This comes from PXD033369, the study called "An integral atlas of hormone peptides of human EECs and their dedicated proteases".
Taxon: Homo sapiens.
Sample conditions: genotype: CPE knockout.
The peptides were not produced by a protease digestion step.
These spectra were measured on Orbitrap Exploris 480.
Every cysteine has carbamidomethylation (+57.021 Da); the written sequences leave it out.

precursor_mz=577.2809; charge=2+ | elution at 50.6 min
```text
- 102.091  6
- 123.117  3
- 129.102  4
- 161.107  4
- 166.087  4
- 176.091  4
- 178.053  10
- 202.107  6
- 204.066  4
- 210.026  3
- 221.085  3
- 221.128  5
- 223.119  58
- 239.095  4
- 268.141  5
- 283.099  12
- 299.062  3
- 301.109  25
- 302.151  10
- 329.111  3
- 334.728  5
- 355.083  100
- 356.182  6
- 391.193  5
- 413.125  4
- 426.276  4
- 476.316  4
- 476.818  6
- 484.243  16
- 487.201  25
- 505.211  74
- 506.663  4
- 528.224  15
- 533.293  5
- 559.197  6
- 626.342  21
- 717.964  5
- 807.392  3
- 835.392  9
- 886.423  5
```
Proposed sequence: [Gln->pyro-Glu]-QRMEPRAPW
Est. probability: 90%
Chemical formula: C51H76N16O13S; Error: -2.3 ppm; Share of listed intensity explained: 14%; Source protein: HLA class I histocompatibility antigen, A alpha chain (HLA-A, P04439); Organism: Homo sapiens; Order not shown by the fragments: Q1-R2, M3-E4, P5-R6, P8-W9
Identified fragments: 268.14 -> b2, 302.15 -> y2, 391.19 -> b6(2+), 528.22 -> b4, 626.34 -> y5, 835.39 -> b7-NH3, 886.42 -> y7